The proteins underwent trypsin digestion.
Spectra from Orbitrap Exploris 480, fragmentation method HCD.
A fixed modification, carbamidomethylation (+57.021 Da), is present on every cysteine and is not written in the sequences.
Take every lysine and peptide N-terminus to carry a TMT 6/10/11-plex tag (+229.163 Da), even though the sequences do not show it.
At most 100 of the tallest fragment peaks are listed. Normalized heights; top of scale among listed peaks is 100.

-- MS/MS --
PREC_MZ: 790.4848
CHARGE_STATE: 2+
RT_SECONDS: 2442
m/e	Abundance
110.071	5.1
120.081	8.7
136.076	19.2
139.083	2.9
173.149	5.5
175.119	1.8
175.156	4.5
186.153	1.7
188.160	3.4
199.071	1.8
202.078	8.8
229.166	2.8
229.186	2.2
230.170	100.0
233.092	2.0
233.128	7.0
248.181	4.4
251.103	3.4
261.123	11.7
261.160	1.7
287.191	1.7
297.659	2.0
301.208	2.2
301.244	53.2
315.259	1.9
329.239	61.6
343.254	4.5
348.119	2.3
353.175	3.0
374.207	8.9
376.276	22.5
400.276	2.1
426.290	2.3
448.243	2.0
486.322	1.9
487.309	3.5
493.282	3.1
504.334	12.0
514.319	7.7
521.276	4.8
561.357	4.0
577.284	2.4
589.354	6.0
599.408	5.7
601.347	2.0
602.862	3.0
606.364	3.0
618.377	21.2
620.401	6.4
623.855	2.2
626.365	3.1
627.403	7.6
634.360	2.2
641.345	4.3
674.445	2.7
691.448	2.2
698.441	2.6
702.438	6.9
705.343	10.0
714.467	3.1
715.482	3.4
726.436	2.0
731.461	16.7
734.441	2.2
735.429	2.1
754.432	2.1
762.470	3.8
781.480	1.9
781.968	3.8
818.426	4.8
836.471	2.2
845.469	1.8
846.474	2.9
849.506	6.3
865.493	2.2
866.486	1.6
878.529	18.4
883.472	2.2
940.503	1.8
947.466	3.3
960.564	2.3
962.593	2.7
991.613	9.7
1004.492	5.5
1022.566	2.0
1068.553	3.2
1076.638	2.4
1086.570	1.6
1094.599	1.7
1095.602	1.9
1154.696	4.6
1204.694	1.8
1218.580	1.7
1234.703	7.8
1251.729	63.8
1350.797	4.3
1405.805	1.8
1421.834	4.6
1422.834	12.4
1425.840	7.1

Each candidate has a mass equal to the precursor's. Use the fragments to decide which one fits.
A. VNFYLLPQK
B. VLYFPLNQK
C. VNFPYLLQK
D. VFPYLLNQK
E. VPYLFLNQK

It is E, VPYLFLNQK.

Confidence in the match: secure, 99%
Marked peaks:
- immonium F, 120.081
- immonium Y, 136.076
- cleaved tag, 230.170
- internal PY-28, 233.128
- internal PY, 261.123
- internal LF, 261.160
- a1, 301.244
- b1, 329.239
- internal PYL, 374.207
- y1, 376.276
- b2, 426.290
- y2-18, 486.322
- y2-17, 487.309
- y2, 504.334
- internal PYLF, 521.276
- a3, 561.357
- b3, 589.354
- y3-17, 601.347
- y3, 618.377
- y8^2+, 626.365
- internal PYLFL, 634.360
- a4, 674.445
- b4, 702.438
- y4, 731.461
- p-18^2+, 781.480
- p-17^2+, 781.968
- b5, 849.506
- y5, 878.529
- b6, 962.593
- y6, 991.613
- b7, 1076.638
- b8, 1204.694
- y8-17, 1234.703
- y8, 1251.729